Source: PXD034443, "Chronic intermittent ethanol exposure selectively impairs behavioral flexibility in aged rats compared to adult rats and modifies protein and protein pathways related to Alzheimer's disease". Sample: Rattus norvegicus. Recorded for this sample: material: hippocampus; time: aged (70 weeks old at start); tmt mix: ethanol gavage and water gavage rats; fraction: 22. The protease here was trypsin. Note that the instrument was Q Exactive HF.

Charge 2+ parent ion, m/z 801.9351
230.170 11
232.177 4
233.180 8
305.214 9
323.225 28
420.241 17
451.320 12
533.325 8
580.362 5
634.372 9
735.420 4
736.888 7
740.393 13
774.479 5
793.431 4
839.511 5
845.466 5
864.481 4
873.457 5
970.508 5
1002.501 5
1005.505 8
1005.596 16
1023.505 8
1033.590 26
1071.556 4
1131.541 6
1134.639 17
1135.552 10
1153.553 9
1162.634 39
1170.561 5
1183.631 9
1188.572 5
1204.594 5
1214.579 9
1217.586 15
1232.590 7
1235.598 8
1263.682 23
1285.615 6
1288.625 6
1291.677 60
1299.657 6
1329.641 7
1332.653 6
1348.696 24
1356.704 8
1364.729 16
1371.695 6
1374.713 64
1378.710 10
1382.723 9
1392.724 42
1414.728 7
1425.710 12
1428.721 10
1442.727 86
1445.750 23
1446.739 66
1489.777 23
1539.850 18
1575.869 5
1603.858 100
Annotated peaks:
451.320: y1
580.362: y2
740.393: y3
1183.631: y7
420.241: b1
533.325: b2
634.372: b3
735.420: b4
1023.505: b6
845.466: b5-18
1005.505: b6-18
305.214: tag ion
Match: (tmtpro)-DLTTQC(cam)EK(tmtpro) - 0.90
Elemental formula: C55[13C]14H117N13[15N]4O23S | Theoretical neutral mass: 1601.8580 Da | Mass error: -1.5 ppm | From protein: NADH dehydrogenase [ubiquinone] 1 alpha subcomplex subunit 13 (Yjefn3, A0ABK0LD16) | Protein positions: 234-241 | Organism: Rattus norvegicus | Observed mass: 1601.856 Da